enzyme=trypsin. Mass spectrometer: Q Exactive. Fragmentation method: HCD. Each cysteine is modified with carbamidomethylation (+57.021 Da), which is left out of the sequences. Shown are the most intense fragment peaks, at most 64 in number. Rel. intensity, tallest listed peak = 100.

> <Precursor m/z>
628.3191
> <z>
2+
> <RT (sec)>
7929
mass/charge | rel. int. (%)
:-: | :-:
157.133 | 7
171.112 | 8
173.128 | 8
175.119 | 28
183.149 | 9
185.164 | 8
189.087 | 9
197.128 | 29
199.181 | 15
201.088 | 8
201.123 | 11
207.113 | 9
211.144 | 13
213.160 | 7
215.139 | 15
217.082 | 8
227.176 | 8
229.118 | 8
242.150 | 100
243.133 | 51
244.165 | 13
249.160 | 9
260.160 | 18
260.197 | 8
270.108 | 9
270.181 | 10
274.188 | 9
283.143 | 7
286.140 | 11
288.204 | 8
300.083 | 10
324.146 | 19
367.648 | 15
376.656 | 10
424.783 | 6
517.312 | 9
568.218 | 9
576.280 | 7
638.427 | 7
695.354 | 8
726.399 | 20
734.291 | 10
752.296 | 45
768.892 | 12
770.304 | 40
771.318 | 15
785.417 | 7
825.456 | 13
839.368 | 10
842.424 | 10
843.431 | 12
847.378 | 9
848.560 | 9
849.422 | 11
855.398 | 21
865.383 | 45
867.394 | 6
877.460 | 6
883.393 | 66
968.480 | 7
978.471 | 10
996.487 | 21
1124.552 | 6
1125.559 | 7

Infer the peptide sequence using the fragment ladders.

The precursor sits at m/z 628.3191 with charge 2+, so the neutral mass is 1254.624 Da.

b ladder (N-terminus first), start = proton (1.007):
b2 324.146: +323.139 = maybe H + W; order not shown
b4 568.218: +244.072 = maybe D + E, or M(+15.99) + P; order not shown
b6 770.304: +202.086 = maybe A + M, or T + T; order not shown
b7 883.393: +113.089 = L/I
b8 996.487: +113.094 = L/I
b9 1124.552: +128.065 = Q
Gap from the last b ion to MH+ - H2O: 113.07 = L/I

Putting the steps together: <gap 323.139><gap 244.072><gap 202.086>LLQL. This is not a full sequence. L stands for leucine or isoleucine, which have the same mass.

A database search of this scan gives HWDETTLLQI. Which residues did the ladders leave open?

323.139 = HW (calculated 323.138)
244.072 = DE (calculated 244.070)
202.086 = TT (calculated 202.095)
Whole peptide: calculated 1254.624 Da, measured 1254.624.

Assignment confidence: 99%
Assigned peaks: y2-H2O (242.150); y2-NH3 (243.133); y2 (260.160); b2 (324.146); b6-H2O++ (376.656); b4 (568.218); b6-H2O (752.296); b6 (770.304); a7 (855.398); b7-H2O (865.383); b7 (883.393); a8 (968.480); b8-H2O (978.471); b8 (996.487); b9 (1124.552); b9 M+1 (1125.559)